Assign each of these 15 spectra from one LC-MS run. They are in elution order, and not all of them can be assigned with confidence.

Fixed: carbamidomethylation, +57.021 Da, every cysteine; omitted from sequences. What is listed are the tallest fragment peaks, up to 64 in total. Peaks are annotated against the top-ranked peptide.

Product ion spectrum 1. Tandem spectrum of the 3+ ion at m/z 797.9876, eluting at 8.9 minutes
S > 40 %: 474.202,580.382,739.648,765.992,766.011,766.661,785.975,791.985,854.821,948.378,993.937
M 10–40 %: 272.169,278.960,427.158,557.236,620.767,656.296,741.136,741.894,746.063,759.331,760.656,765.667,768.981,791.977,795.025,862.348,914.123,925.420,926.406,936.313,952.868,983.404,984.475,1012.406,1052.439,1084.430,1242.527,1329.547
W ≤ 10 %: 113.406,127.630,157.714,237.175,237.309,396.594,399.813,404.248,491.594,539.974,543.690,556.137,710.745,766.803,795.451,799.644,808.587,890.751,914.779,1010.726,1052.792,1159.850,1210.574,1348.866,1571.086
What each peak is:
  272.169 y2 +PR
  854.821 y16 2+
  983.404 y19 2+ +ASV
  1084.430 y21 2+ +SD
  427.158 b4
  1052.439 b11
  620.767 b13 2+ +ST
  925.420 y9-H3PO4
  1242.527 y12-H3PO4
  1329.547 y13-H3PO4
  474.202 b10-H2O 2+
  791.985 p-H2O 3+
Matches:
* SHSDASVGSHSSTES(+79.97)EHGSSSPR, probability 40%
* SHSDASVGSHSSTESEHGSSS(+79.97)PR, probability 25%
* SHSDASVGSHSSTESEHGS(+79.97)SSPR, probability 10%
* SHSDASVGSHSSTESEHGSS(+79.97)SPR, probability 5%

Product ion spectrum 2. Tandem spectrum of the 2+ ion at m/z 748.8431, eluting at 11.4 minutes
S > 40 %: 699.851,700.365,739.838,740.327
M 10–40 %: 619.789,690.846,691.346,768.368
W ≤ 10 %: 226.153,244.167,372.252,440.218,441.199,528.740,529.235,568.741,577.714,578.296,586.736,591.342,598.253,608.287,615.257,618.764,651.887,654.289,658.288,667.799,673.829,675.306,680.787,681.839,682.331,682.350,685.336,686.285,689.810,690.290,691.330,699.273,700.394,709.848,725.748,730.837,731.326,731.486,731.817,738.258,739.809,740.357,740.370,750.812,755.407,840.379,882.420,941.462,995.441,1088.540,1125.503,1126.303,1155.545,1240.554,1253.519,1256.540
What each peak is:
  768.368 y6
  882.420 y7 +N
  1125.503 y9 +NE
  619.789 y10 2+ +L
  615.257 b5
  675.306 y11-H2O 2+
  699.851 p-H3PO4 2+
  739.838 p-H2O 2+
  740.327 p-NH3 2+
Matches:
* EELNENQST(+79.97)PKK, probability 60%
* EELNENQS(+79.97)TPKK, probability 25%

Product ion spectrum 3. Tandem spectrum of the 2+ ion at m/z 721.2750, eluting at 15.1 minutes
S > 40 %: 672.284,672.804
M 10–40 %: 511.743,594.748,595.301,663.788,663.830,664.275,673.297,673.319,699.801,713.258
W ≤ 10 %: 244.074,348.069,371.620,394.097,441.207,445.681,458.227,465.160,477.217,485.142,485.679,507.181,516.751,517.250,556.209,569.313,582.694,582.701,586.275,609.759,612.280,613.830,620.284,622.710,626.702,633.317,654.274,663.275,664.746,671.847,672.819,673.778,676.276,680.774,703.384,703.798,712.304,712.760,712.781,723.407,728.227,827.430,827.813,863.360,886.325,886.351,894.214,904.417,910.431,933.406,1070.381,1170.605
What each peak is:
  556.209 y4
  886.325 b8
  458.227 y4-H3PO4
  595.301 y5-H3PO4
  1070.381 b10-H3PO4
  672.284 p-H3PO4 2+
  712.760 p-NH3 2+
Matches:
* CGSSEDLHDS(+79.97)VR, probability 90%

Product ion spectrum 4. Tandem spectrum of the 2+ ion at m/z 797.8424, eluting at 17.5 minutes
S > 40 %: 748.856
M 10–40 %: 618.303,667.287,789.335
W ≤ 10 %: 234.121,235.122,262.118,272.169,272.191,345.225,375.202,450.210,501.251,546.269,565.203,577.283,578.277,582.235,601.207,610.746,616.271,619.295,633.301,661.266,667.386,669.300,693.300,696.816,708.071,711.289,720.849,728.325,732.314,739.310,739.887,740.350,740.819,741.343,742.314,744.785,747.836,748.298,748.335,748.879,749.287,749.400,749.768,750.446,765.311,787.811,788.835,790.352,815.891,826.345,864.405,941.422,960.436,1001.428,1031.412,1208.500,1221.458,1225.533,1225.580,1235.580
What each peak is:
  272.169 y2 +PR
  711.289 y6
  582.235 y10 2+
  610.746 y11 2+ +G
  667.287 y12 2+ +I
  740.819 y13 2+ +F
  262.118 b2 +NF
  375.202 b3 +I
  546.269 b5 +GN
  633.301 b6 +S
  941.422 b9 +NHG
  864.405 y8-H3PO4
  1031.412 y9-H2O
  1235.580 y12-H3PO4
  618.303 y12-H3PO4 2+
  732.314 y13-NH3 2+
  616.271 b6-NH3
  1225.533 b12-H3PO4
  234.121 a2
  748.856 p-H3PO4 2+
  788.835 p-H2O 2+
  789.335 p-NH3 2+
Matches:
* NFIGNSNHGSQS(+79.97)PR, probability 80%
* NFIGNSNHGS(+79.97)QSPR, probability 15%

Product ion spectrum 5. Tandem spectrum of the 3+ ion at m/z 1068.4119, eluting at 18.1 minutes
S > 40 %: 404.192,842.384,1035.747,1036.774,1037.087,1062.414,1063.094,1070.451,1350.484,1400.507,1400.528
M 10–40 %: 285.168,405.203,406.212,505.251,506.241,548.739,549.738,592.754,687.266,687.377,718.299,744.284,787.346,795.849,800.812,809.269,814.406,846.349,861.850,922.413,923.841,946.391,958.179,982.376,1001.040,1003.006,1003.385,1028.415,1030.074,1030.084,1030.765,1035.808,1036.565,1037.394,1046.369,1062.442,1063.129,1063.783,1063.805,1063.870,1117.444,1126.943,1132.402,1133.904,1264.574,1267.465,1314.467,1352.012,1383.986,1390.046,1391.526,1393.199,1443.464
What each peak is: none made
Matches: unknown

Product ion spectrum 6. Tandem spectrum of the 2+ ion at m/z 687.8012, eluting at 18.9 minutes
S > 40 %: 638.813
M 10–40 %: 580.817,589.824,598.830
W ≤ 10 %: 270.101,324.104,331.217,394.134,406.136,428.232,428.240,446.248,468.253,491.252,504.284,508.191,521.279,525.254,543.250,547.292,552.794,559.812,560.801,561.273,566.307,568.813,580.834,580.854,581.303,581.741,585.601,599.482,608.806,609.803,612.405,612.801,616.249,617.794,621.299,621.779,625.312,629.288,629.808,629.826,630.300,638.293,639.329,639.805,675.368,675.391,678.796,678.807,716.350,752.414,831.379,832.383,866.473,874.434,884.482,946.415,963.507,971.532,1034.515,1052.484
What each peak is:
  331.217 y2 +RR
  446.248 y3 +D
  561.273 y4 +D
  428.240 y3-H2O
  716.350 b6-H3PO4
  831.379 b7-H3PO4
  638.813 p-H3PO4 2+
  678.796 p-H2O 2+
Matches:
* (+42.01)-FSWLGT(+79.97)DDRR, probability 80%

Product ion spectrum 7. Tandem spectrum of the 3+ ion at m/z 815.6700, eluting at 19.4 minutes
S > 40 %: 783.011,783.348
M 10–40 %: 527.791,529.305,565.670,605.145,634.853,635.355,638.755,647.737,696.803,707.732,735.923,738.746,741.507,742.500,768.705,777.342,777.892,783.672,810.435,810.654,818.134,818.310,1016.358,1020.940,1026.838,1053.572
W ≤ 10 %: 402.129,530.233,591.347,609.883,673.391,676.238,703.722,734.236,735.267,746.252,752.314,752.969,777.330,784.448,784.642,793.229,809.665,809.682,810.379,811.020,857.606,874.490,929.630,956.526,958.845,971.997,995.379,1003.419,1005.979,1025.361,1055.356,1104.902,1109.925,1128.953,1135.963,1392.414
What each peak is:
  529.305 y5
  956.526 y9
  1053.572 y10 +P
  591.347 y11 2+ +K
  634.853 y12 2+ +S
  777.892 y15 2+ +GND
  1392.414 b12
  958.845 b17 2+
  1135.963 b21 2+
  793.229 b7-H3PO4
  647.737 b12-H3PO4 2+
  783.011 p-H3PO4 3+
  809.665 p-H2O 3+
  783.348 p-H3PO4 3+ 13C
Matches:
* HTS(+79.97)CS(+79.97)SAGNDSKPVQEAPSVAR, probability 15%
* HT(+79.97)SCS(+79.97)SAGNDSKPVQEAPSVAR, probability 15%
* HT(+79.97)S(+79.97)CSSAGNDSKPVQEAPSVAR, probability 15%
* HTSCS(+79.97)S(+79.97)AGNDSKPVQEAPSVAR, probability 15%

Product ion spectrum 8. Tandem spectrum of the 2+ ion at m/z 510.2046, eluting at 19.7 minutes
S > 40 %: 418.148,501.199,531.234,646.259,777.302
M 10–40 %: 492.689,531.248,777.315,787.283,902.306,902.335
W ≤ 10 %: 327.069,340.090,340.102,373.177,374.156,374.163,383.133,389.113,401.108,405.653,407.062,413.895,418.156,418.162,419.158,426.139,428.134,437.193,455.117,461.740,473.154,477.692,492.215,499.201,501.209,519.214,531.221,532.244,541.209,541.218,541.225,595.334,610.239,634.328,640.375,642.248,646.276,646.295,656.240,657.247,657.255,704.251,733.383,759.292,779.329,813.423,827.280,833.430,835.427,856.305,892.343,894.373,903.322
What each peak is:
  418.148 y2 +Y(+79.97)R
  531.234 y3 +I
  646.259 y4 +D
  777.302 y5 +M
  374.156 b3 +QNM
  759.292 y5-H2O
  827.280 b6-H2O
  501.199 p-H2O 2+
Matches:
* QNMDIY(+79.97)R, probability 98%

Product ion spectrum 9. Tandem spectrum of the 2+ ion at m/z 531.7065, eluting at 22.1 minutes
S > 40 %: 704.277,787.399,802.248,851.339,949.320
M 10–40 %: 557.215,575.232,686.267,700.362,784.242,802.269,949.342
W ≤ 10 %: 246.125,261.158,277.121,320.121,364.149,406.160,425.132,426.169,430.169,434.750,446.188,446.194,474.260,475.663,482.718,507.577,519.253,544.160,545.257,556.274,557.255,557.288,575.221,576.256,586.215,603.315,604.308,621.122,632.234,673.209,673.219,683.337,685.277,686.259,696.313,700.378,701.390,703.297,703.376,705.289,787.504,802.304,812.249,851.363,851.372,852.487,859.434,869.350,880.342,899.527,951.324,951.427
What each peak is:
  544.160 y4
  673.209 y5 +E
  802.248 y6 +E
  949.320 y7 +F
  261.158 b2 +LF
  519.253 b4 +EE
  446.188 y4-H3PO4
  575.232 y5-H3PO4
  704.277 y6-H3PO4
  784.242 y6-H2O
  851.339 y7-H3PO4
  426.169 y7-H3PO4 2+
  703.297 b6-H3PO4
  482.718 p-H3PO4 2+
  277.121 int(FE)
  406.160 int(FEE)
Matches:
* LFEES(+79.97)DDK, probability 99%

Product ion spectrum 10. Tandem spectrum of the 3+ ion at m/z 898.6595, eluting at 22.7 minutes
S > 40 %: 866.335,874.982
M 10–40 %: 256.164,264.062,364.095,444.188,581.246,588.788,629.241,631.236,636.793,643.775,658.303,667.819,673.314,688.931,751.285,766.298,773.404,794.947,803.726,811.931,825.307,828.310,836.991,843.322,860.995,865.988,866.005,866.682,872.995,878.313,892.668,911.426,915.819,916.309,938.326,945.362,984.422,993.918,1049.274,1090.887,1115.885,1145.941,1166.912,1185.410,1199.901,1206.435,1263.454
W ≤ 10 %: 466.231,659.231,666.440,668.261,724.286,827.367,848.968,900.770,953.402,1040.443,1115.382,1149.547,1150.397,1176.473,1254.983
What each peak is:
  916.309 y15 2+
  1090.887 y18 2+ +DSF
  1263.454 y21 2+ +ETD
  874.982 y22 3+ +P
  629.241 b6
  1115.382 b19 2+
  766.298 y13-H3PO4 2+
  1185.410 b21-H2O 2+
  866.005 p-H3PO4 3+
  892.668 p-H2O 3+
  1115.885 b19 2+ 13C
Matches:
* APETDDSFSDVDCHS(+79.97)NQEDTGCK, probability 55%
* APETDDSFSDVDCHSNQEDT(+79.97)GCK, probability 20%
* APETDDSFS(+79.97)DVDCHSNQEDTGCK, probability 10%

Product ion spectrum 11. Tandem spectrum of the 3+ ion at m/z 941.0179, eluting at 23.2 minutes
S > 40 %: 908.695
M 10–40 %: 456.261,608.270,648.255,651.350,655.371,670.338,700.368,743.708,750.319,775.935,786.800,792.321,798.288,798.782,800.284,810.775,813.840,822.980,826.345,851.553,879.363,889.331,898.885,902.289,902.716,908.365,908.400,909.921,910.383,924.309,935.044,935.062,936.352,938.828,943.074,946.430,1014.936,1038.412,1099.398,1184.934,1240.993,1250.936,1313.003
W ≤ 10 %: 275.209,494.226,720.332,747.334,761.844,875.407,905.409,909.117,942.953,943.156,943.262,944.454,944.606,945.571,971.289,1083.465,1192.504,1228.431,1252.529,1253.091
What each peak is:
  494.226 y4
  720.332 y6 +PE
  946.430 y8 +PE
  1099.398 b9
  1228.431 b10 +E
  889.331 b15-H3PO4 2+
  908.365 p-H3PO4 3+
Matches:
* RCQTAEADS(+79.97)ES(+79.97)DHEVPEPESEMK, probability 40%
* RCQT(+79.97)AEADSES(+79.97)DHEVPEPESEMK, probability 20%

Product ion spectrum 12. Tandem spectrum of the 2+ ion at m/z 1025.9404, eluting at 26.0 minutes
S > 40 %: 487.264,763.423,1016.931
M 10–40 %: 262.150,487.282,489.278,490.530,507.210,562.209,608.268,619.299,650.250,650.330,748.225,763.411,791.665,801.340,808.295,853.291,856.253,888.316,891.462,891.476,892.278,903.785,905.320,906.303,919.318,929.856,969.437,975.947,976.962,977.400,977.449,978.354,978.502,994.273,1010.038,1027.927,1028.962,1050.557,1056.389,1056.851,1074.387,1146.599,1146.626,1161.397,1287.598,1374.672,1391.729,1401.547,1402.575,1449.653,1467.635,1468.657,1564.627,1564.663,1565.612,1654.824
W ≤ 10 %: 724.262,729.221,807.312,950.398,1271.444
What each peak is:
  262.150 y2 +SR
  487.264 y4 +PQ
  650.330 y5 +Y
  763.411 y6 +L
  891.462 y7 +Q
  978.502 y8 +S
  1146.599 y10 +PA
  1401.547 b15
  1564.627 b16 +Y
  1374.672 y13-NH3
  562.209 b7-H3PO4
  729.221 b8-H2O
  807.312 b10-H3PO4
  1271.444 b14-NH3
  976.962 p-H3PO4 2+
  1016.931 p-H2O 2+
Matches:
* S(+79.97)GSSSSSSGTPASQLYPQSR, probability 20%
* SGSSSS(+79.97)SSGTPASQLYPQSR, probability 15%
* SGSSSSS(+79.97)SGTPASQLYPQSR, probability 15%
* SGSSS(+79.97)SSSGTPASQLYPQSR, probability 15%

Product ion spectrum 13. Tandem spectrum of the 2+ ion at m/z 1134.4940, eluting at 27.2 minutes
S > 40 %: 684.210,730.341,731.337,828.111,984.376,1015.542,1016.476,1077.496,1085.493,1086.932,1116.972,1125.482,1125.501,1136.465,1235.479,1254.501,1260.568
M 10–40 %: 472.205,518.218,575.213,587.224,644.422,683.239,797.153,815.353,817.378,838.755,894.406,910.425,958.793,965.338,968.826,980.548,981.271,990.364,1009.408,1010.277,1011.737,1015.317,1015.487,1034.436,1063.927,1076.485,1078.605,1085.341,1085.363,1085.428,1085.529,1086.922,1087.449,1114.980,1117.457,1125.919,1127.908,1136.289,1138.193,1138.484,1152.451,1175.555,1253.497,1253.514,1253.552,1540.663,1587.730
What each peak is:
  730.341 y6
  817.378 y7 +S
  1015.487 y9 +PT
  1260.568 y12 +SGT
  1034.436 y19 2+
  683.239 b6
  1152.451 b11
  1253.497 b12 +T
  910.425 b9-H3PO4
  1235.479 b12-H2O
  1085.493 p-H3PO4 2+
  1125.482 p-H2O 2+
Matches:
* SLSNS(+79.97)NPDISGTPTSPDDEVR, probability 35%
* S(+79.97)LSNSNPDISGTPTSPDDEVR, probability 15%
* SLSNSNPDISGT(+79.97)PTSPDDEVR, probability 10%
* SLSNSNPDIS(+79.97)GTPTSPDDEVR, probability 10%

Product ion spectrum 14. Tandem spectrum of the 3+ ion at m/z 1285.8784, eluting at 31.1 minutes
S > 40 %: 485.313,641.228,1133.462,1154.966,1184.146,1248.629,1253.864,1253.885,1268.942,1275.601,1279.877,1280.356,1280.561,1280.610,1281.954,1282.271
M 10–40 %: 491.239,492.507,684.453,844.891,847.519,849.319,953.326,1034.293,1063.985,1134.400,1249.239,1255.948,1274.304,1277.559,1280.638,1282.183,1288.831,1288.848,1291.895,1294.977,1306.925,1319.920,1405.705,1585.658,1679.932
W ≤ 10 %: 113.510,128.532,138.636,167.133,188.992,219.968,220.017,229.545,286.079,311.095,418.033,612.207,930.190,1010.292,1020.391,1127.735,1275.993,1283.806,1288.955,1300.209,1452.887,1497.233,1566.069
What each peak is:
  491.239 y4
  844.891 y15 2+
  1585.658 y28 2+
  849.319 b6
  1280.561 y23-NH3 2+
  1279.877 p-H2O 3+
Matches:
* QISY(+79.97)NYSDLDQSNVTEETPEGEEHHPVADTENK, probability 40%
* QISYNY(+79.97)SDLDQSNVTEETPEGEEHHPVADTENK, probability 20%

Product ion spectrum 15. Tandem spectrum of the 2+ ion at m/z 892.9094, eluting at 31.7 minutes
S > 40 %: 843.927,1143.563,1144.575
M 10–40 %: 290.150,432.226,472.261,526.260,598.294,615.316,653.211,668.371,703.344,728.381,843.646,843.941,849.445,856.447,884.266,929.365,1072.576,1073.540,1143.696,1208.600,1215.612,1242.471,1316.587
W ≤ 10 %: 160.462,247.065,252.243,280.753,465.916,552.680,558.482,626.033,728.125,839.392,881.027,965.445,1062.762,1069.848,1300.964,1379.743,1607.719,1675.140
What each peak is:
  668.371 y6
  856.447 y8 +TS
  1143.563 y11 +ASE
  929.365 b8
  615.316 b6-H3PO4
  843.927 p-H3PO4 2+
  1144.575 y11 13C
Matches:
* YS(+79.97)PTLASETSPVPEAR, probability 75%
* YSPT(+79.97)LASETSPVPEAR, probability 15%

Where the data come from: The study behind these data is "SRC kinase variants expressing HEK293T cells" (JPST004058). The analysed material came from Homo sapiens. The sample: strain: HEK293T; material: cell lysate; extract: TiO2 phosphopeptide enrichment. Protease: trypsin.